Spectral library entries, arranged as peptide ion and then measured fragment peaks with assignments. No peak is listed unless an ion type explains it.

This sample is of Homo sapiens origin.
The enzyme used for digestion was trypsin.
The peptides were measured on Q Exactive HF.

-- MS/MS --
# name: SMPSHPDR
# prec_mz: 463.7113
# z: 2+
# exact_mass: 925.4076
    104.053 (rel. 208) (imm. M)
    110.072 (rel. 3982) (imm. H)
    112.087 (rel. 247) (imm. R-NH3)
    157.097 (rel. 678) (internal PS-CO)
    175.119 (rel. 4087) (y1)
    185.091 (rel. 751) (internal PS)
    191.085 (rel. 5522) (a2)
    219.080 (rel. 942) (b2)
    225.098 (rel. 403) (internal SH)
    262.632 (rel. 3843) (y4++)
    297.143 (rel. 202) (y5-H2O++)
    304.140 (rel. 1082) (internal PSH-H2O)
    306.148 (rel. 1113) (y5++)
    322.151 (rel. 801) (internal PSH)
    345.668 (rel. 720) (y6-H2O++)
    354.675 (rel. 5874) (y6++)
    370.172 (rel. 280) (y3-NH3)
    387.199 (rel. 5820) (y3)
    420.195 (rel. 211) (y7++)
    524.258 (rel. 1997) (y4)
    534.228 (rel. 273) (internal PSHPD)
    611.290 (rel. 3062) (y5)
    690.336 (rel. 260) (y6-H2O)
    691.314 (rel. 388) (y6-NH3)
    708.343 (rel. 10000) (y6)
Match confidence: very strong